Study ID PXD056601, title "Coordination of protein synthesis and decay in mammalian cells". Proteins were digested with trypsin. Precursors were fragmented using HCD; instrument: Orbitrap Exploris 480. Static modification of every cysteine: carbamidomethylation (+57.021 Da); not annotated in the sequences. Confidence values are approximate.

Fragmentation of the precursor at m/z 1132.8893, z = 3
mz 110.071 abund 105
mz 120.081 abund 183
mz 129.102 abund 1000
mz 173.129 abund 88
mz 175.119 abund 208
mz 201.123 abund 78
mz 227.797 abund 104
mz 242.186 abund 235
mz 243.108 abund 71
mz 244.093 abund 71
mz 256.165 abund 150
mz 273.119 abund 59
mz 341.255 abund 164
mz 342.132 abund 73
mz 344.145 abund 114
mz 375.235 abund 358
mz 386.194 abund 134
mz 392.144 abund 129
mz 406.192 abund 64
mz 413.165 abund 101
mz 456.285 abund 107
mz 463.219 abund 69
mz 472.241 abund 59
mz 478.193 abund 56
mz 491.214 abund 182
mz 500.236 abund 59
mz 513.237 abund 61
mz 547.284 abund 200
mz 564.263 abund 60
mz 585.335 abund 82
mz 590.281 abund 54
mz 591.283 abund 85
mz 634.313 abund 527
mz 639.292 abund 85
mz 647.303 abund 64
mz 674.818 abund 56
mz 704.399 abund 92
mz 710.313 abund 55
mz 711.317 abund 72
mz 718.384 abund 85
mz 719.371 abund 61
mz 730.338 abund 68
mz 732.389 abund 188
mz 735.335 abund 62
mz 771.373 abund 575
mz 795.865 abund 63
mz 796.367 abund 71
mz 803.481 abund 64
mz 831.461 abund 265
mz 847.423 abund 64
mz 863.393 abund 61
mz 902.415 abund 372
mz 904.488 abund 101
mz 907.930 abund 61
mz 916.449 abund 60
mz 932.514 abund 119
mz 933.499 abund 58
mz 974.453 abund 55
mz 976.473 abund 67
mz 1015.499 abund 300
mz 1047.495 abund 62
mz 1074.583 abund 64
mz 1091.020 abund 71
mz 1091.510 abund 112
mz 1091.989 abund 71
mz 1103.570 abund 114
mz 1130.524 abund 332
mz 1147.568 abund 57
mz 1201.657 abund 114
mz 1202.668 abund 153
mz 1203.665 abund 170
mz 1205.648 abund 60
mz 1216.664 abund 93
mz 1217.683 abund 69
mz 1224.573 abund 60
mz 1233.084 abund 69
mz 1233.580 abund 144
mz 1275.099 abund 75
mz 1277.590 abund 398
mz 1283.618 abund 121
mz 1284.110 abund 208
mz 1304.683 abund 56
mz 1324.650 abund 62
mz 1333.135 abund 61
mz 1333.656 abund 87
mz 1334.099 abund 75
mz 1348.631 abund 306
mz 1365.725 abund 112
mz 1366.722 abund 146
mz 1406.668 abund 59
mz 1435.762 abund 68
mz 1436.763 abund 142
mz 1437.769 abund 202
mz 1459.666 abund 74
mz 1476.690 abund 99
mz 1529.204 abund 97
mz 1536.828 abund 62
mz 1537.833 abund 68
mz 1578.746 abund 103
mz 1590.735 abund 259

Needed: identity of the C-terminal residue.
R, that is, arginine.

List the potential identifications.
IKVDEFVTGNLSFDQINQAFDLMHSGDSIR (99%)

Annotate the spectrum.
* 110.07 = immonium H
* 120.08 = immonium F
* 173.13 = int. VT-CO
* 175.12 = y1
* 201.12 = int. VT
* 242.19 = b2
* 243.11 = int. NQ
* 244.09 = int. DQ
* 273.12 = int. TGN
* 341.26 = b3
* 344.15 = int. VDE
* 375.24 = y3
* 386.19 = y7²⁺
* 392.14 = int. DEF
* 456.29 = b4
* 463.22 = int. LSFD
* 472.24 = int. KVDE
* 478.19 = int. SFDQ
* 491.21 = int. VDEF
* 547.28 = y5
* 585.34 = b5
* 634.31 = y6
* 639.29 = y11²⁺
* 674.82 = y12²⁺
* 704.40 = a6
* 730.34 = y13-NH3²⁺
* 732.39 = b6
* 771.37 = y7
* 795.87 = y14²⁺
* 796.37 = y14²⁺ iso1
* 831.46 = b7
* 847.42 = b15²⁺
* 902.42 = y8
* 907.93 = y16-NH3²⁺
* 916.45 = y16²⁺
* 932.51 = b8
* 1015.50 = y9
* 1047.50 = y18²⁺
* 1091.02 = y19²⁺
* 1103.57 = b10
* 1130.52 = y10
* 1147.57 = y20²⁺
* 1216.66 = b11
* 1224.57 = y22-NH3²⁺
* 1233.08 = y22²⁺
* 1233.58 = y22²⁺ iso1
* 1275.10 = y23-NH3²⁺
* 1277.59 = y11
* 1283.62 = y23²⁺
* 1284.11 = y23²⁺ iso1
* 1324.65 = y24-NH3²⁺
* 1333.14 = y24²⁺
* 1348.63 = y12
* 1406.67 = y25²⁺
* 1459.67 = y13-NH3
* 1476.69 = y13
* 1590.74 = y14

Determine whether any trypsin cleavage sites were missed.
Yes, 1: after K2.

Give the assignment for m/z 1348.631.
For m/z 1348.631, the assignment is y12: the last 12 residues (AFDLMHSGDSIR), charge 1+.

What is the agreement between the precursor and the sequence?
The calculated m/z is 1132.8891, so the error is +0.1 ppm.

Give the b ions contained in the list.
b2, b3, b4, b5, b6, b7, b8, b10, b11 and b15.